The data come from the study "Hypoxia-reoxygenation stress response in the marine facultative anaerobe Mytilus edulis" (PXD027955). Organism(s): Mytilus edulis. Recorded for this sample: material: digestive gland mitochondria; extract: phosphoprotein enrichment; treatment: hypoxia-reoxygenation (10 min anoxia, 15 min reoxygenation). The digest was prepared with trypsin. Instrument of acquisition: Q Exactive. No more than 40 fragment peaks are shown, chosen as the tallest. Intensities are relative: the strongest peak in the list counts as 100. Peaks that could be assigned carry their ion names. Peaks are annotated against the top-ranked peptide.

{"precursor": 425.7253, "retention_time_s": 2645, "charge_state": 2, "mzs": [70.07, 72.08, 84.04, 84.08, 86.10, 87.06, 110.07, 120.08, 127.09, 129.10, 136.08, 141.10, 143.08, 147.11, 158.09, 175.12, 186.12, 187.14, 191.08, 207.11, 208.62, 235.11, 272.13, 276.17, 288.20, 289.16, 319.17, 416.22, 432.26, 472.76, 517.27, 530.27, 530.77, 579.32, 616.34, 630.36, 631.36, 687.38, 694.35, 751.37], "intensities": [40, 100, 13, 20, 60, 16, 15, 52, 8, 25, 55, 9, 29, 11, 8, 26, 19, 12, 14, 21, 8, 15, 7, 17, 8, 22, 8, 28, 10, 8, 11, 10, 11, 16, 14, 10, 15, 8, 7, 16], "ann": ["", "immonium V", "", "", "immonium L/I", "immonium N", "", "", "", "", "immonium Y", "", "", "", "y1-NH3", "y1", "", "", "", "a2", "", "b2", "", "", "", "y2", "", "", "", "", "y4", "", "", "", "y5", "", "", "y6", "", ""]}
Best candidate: YAVLDNR (0.99)
Chemical formula: C37H59N11O12
Monoisotopic mass: 849.4345 Da
Backbone bonds with an ion: 5 of 6
Source protein: AIG1-type G domain-containing protein (MEDL_59028, A0A8S3USY8)
Species: Mytilus edulis
Precursor neutral mass: 849.436 Da
Order taken from the database: L4-D5